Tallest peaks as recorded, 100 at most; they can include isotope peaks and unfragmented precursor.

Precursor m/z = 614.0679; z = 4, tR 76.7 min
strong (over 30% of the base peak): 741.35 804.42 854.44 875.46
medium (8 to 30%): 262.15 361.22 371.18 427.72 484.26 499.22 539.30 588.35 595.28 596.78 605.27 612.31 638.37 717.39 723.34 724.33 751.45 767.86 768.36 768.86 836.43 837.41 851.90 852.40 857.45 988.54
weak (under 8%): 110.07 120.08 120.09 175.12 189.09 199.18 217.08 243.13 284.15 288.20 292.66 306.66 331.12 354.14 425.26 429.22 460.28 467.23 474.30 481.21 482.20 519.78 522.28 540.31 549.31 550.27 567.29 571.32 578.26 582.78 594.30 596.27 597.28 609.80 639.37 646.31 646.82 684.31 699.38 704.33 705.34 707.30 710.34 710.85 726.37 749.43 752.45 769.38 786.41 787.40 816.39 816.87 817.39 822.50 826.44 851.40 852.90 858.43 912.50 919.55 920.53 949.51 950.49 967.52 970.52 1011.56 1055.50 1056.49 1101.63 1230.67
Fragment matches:
y1: 175.12
y2: 288.20
y3: 425.26
y4: 539.30
y5: 638.37
y6: 751.45
y7: 822.50
y8: 919.55
y8(2+): 460.28
y15(2+): 875.46
b5: 605.27
b6: 704.33
b7: 851.40
b9: 1055.50
b10(2+): 596.78
b11(2+): 646.31
b12(2+): 710.34
b13(2+): 767.86
b14(2+): 816.39
b15(2+): 851.90
y4-NH3: 522.28
p-NH3(4+): 609.80
imm(H): 110.07
imm(F): 120.08
y4 13C: 540.31
b10(2+) 13C: 597.28
y5 13C: 639.37
b11(2+) 13C: 646.82
b6 13C: 705.34
y6 13C: 752.45
b13(2+) 13C: 768.36
b13(2+) 13C2: 768.86
b15(2+) 13C: 852.40
b15(2+) 13C2: 852.90
b9 13C: 1056.49
Candidate peptides:
1. RFGEDVFFGHVQDPALVNHLR	almost certain
Mods: none; Monoisotopic mass: 2452.2400 Da; Precursor mass error: +1.0 ppm; Cleavages seen: 15 of 20; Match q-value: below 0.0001; Organism: Toxoplasma gondii

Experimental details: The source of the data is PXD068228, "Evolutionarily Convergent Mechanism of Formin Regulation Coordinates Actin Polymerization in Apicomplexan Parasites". The sample was obtained from Toxoplasma gondii ME49. Conditions of this sample: strain: ME49; extract: in-gel tryptic digest. The digest was prepared with trypsin. What were the spectra measured on? Orbitrap Eclipse.